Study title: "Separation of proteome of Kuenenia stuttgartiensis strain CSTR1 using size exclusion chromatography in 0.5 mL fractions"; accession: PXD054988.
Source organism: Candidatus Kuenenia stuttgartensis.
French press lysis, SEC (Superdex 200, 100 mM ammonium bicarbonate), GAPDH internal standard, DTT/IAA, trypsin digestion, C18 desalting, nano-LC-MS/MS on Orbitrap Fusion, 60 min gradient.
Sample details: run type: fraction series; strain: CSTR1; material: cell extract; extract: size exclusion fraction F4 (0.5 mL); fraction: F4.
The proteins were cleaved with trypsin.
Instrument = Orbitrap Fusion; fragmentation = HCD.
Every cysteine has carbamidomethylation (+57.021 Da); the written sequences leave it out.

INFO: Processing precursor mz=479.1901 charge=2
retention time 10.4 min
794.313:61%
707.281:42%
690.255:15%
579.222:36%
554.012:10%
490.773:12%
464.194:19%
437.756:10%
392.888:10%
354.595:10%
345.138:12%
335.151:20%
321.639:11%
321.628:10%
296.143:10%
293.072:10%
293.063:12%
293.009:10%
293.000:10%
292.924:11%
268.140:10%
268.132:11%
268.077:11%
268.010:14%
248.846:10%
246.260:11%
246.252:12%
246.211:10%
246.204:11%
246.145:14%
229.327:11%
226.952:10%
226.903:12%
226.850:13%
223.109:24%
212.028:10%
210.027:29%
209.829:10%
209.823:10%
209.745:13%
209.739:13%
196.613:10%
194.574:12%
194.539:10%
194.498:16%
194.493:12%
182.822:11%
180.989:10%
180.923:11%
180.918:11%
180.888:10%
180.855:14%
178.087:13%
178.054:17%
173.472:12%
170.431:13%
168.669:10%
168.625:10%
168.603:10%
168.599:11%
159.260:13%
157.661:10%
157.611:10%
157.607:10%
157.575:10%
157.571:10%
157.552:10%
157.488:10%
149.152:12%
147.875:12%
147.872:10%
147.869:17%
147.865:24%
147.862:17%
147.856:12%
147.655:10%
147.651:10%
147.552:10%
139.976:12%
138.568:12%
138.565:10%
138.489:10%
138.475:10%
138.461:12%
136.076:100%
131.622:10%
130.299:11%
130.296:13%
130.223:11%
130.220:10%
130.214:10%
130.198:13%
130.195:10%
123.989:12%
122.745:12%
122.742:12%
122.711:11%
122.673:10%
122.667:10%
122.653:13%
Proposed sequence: YSQDECR [99%]
Formula: C37H56N12O16S | Theoretical neutral mass: 956.3658 Da | Precursor mass error: -0.2 ppm | Explained intensity: 24% | Backbone bonds with an ion: 5 of 6 | Protein match: DNA-directed RNA polymerase subunit beta (rpoB, Q1Q128) | Protein positions: 75-81 | Precursor neutral mass: 956.366 Da | Order not shown by the fragments: C6-R7
Fragment ions: 136.076 -> Y immonium, 223.109 -> a2, 335.151 -> y2, 345.138 -> y5-H2O++, 464.194 -> y3, 579.222 -> y4, 690.255 -> y5-NH3, 707.281 -> y5, 794.313 -> y6